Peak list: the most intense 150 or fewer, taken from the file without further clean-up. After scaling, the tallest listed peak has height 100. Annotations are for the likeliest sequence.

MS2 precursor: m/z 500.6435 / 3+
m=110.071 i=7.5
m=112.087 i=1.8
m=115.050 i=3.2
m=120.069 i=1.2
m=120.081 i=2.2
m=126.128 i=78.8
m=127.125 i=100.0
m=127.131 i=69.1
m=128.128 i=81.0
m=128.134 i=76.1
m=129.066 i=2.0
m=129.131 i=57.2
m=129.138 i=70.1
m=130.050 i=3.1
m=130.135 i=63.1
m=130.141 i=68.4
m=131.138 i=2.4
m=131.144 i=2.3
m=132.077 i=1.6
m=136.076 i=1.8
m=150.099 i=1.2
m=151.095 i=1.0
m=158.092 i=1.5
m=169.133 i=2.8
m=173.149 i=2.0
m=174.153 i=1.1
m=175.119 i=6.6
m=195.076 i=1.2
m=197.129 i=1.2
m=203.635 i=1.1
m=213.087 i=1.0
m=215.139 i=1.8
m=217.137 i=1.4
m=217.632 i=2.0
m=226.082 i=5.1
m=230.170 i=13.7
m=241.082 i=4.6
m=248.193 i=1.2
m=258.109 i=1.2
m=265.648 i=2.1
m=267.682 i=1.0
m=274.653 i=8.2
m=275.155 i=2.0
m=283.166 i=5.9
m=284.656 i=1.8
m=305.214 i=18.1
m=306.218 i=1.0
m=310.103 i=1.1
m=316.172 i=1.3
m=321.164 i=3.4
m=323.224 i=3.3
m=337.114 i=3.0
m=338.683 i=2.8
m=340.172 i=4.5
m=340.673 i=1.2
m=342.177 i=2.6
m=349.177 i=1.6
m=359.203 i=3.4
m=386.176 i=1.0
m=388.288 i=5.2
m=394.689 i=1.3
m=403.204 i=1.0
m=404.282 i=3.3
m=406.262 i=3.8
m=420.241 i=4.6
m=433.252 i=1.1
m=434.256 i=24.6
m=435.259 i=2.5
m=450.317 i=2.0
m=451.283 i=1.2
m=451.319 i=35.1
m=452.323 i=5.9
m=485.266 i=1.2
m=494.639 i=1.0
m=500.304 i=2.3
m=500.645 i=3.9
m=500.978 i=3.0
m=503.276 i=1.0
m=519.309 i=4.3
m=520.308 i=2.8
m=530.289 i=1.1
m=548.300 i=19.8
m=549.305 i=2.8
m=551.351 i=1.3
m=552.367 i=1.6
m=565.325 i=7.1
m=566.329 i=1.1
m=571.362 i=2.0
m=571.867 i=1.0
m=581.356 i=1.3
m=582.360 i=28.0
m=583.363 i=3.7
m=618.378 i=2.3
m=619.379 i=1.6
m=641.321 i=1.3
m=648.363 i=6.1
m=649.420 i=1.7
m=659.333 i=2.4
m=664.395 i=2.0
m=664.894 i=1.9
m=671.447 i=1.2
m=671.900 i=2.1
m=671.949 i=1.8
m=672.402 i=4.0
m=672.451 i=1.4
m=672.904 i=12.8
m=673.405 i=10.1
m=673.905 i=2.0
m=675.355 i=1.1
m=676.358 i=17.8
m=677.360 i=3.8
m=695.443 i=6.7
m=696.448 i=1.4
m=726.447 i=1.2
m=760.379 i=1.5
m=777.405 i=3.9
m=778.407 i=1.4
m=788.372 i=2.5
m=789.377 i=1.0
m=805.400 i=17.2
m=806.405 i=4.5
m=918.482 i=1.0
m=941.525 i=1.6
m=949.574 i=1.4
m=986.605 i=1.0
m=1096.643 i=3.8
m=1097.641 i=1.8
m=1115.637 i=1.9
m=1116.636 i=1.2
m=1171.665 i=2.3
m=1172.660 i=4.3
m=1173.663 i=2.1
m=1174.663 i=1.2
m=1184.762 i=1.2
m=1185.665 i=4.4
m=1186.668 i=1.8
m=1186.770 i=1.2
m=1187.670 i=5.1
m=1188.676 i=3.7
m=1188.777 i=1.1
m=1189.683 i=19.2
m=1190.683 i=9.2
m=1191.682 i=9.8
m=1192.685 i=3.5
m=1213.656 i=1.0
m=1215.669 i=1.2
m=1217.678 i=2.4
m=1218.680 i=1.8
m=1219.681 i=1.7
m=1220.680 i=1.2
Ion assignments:
175.119	y1
359.203	y3
949.574	y6
1096.643	y7
404.282	b1
551.351	b2
571.362	b5²⁺
158.092	y1-NH3
342.177	y3-NH3
494.639	precursor-H2O³⁺
500.645	precursor³⁺
112.087	immonium R-NH3
120.081	immonium F
305.214	intact tag
126.128	reporter
127.125	reporter
127.131	reporter
128.128	reporter
128.134	reporter
129.131	reporter
129.138	reporter
130.135	reporter
130.141	reporter
131.138	reporter
131.144	reporter
306.218	intact tag M+1
500.978	precursor³⁺ M+1
571.867	b5²⁺ M+1
1097.641	y7 M+1
Match: (+304.21)-VFSAK(+304.21)PSR
Assignment confidence: high
PTMs: a TMTpro tag on the N-terminus and a TMTpro tag on K5
Molecular formula: C56[13C]14H116N14[15N]4O17
Calculated monoisotopic mass: 1498.9117 Da
Error: -2.0 ppm
Intensity explained: 60%
Bonds covered: 4 of 7
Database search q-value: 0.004
Protein: Prospero homeobox protein 1 (PROX1, Q92786)
Observed mass: 1498.909 Da
Stretches of unproven order: S3-K5, P6-S7
Probably co-isolated: (+304.21)-ENQELMK(+304.21) (3+), giving y1 451.319, b2 548.300, y2 582.360, b3 676.358, y3 695.443, b4 805.400, b5 918.482

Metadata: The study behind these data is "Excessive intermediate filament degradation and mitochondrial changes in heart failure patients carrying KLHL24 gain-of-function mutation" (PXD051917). The specimen is from Homo sapiens. Protease: trypsin. Spectra from Orbitrap Exploris 480, fragmentation method HCD.